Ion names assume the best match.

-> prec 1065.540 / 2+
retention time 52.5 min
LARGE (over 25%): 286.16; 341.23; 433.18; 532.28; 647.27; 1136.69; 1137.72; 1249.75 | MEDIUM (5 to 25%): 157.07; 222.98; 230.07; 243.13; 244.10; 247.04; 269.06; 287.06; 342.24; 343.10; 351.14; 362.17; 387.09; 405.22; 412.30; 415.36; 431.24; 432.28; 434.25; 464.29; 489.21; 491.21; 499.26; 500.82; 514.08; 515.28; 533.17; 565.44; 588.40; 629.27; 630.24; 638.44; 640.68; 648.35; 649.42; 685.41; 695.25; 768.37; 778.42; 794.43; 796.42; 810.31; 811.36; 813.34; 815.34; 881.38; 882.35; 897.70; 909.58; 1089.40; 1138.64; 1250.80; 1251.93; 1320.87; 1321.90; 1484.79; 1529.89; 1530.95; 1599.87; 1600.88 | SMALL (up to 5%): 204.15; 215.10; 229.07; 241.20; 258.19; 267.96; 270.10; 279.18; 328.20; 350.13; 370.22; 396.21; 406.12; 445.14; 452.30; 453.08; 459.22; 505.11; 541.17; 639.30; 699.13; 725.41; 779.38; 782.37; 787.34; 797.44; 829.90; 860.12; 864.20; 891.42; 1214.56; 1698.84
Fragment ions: 244.10 [y2 +PK] | 341.23 [y3 +P] | 412.30 [y4 +A] | 499.26 [y5 +S] | 685.41 [y7 +GE] | 813.34 [y8 +Q] | 1136.69 [y11 +PLI] | 1249.75 [y12 +L] | 1320.87 [y13 +A] | 157.07 [b1 +(+27.99)-Q] | 286.16 [b2 +E] | 433.18 [b3 +F] | 532.28 [b4 +V] | 647.27 [b5 +D] | 810.31 [b6 +Y] | 881.38 [b7 +A] | 796.42 [y8-NH3] | 909.58 [y9-NH3] | 269.06 [b2-NH3] | 629.27 [b5-H2O] | 1484.79 [b13-H2O] | 258.19 [a2] | 405.22 [a3] | 782.37 [a6] | 434.25 [b3 iso1] | 533.17 [b4 iso1] | 648.35 [b5 iso1] | 797.44 [y8-NH3 iso1] | 811.36 [b6 iso1] | 882.35 [b7 iso1] | 1137.72 [y11 iso1] | 1250.80 [y12 iso1] | 1321.90 [y13 iso1]
ID: (+27.99)-QEFVDYALPLIQGESAPPK (90%)
Mods: formylation on the N-terminus | Elemental formula: C98H148N22O31 | Matched intensity: 66% | Backbone bonds with an ion: 14 of 18 | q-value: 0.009 | Source protein: Pyrophosphate--fructose 6-phosphate 1-phosphotransferase (pfp, B8I4R1) | Residues: 380-398 | Protein's organism: Ruminiclostridium cellulolyticum

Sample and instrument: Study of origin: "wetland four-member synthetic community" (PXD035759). The sample: organism: Ruminiclostridium cellulolyticum + Desulfovibrio vulgaris + Methanospirillum hungatei + Methanosaeta concilii; strain: H10 + Hildenborough + JF-1 + GP6; material: cells (quad-culture cell pellet); medium: modified VM medium with 10 g/L cellulose. The peptides result from digestion with trypsin. The instrument in this experiment was LTQ Orbitrap Elite; ions were fragmented by HCD. Fragment tolerance: 0.5 m/z.